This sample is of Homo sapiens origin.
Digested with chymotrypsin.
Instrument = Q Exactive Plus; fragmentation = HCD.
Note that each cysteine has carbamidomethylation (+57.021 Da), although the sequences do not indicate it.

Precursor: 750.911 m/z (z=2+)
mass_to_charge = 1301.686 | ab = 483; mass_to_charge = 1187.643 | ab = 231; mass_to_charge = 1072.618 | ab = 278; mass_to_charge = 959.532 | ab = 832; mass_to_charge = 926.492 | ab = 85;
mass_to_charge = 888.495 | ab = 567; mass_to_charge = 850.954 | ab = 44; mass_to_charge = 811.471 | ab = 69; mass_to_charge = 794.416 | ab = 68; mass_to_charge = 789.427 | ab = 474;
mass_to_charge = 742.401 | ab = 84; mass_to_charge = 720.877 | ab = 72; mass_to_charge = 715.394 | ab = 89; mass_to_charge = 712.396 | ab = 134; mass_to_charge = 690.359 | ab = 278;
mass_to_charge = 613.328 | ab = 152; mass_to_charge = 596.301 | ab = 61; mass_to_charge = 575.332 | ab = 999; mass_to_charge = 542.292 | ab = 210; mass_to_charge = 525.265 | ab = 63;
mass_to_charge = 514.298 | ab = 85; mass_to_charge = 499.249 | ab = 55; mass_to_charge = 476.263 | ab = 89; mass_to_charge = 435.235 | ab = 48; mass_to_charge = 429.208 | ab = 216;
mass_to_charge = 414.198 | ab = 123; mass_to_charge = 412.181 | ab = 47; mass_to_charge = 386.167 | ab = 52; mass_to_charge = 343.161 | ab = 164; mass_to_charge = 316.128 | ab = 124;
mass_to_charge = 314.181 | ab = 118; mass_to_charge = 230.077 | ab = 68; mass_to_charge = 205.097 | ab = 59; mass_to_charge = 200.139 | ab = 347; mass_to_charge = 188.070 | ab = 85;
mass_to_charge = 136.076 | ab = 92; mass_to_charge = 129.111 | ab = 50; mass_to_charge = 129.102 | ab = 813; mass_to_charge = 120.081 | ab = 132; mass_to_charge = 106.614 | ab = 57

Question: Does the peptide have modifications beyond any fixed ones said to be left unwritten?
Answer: The answer is no.

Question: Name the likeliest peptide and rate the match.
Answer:
- AKNDLAVVDVRIGM (high)

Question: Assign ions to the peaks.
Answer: 200.139 (b_2), 230.077 (internal ND), 314.181 (b_3), 343.161 (internal NDL), 412.181 (b_4-NH3), 414.198 (internal NDLA), 429.208 (b_4), 476.263 (y_4), 514.298 (a_5), 525.265 (b_5-NH3), 542.292 (b_5), 575.332 (y_5), 596.301 (b_6-NH3), 613.328 (b_6), 690.359 (y_6), 712.396 (b_7), 715.394 (y_13^2+), 742.401 (p-NH3^2+), 789.427 (y_7), 811.471 (b_8), 888.495 (y_8), 926.492 (b_9), 959.532 (y_9), 1072.618 (y_10), 1187.643 (y_11), 1301.686 (y_12)

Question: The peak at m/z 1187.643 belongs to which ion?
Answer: m/z 1187.643 represents y_11, namely the last 11 residues (DLAVVDVRIGM), charge 1+.

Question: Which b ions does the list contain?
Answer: b2, b3, b4, b5, b6, b7, b8 and b9.